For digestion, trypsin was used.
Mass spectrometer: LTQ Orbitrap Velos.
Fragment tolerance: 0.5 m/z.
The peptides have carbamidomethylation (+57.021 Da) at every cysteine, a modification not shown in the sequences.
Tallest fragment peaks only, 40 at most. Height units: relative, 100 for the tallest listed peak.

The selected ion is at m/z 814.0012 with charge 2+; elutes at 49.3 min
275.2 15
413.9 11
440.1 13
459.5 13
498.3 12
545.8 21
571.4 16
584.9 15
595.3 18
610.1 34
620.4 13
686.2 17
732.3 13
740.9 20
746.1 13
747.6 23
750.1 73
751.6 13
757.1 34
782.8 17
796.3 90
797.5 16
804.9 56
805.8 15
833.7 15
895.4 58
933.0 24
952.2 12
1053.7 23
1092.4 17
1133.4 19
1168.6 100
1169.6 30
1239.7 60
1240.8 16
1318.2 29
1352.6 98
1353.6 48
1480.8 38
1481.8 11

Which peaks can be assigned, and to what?
275.2 y2 +KK, 459.5 y4 +AL, 732.3 y7 +GTD, 757.1 y14 2+, 610.1 b5, 796.3 b7 +SV, 895.4 b8 +V, 1053.7 b10 +GT, 1168.6 b11 +D, 584.9 b11 2+, 1239.7 b12 +A, 620.4 b12 2+, 1352.6 b13 +L, 1480.8 b14 +K, 740.9 b14 2+, 804.9 p-H2O 2+, 797.5 b7 M+1, 1169.6 b11 M+1, 1240.8 b12 M+1, 1353.6 b13 M+1, 1481.8 b14 M+1

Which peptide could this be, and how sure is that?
{"LRNILSVVGTDALKK": "99%"}

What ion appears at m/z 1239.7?
The peak at m/z 1239.7 is b12: the first 12 residues (LRNILSVVGTDA), charge 1+.

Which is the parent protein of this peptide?
U4/U6 small nuclear ribonucleoprotein Prp4 (PRPF4, O43172), residues 133 to 147.

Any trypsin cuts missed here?
missed=2; after R2 and K14.

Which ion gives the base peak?
The peak at m/z 1168.6 is b11: the first 11 residues (LRNILSVVGTD), charge 1+.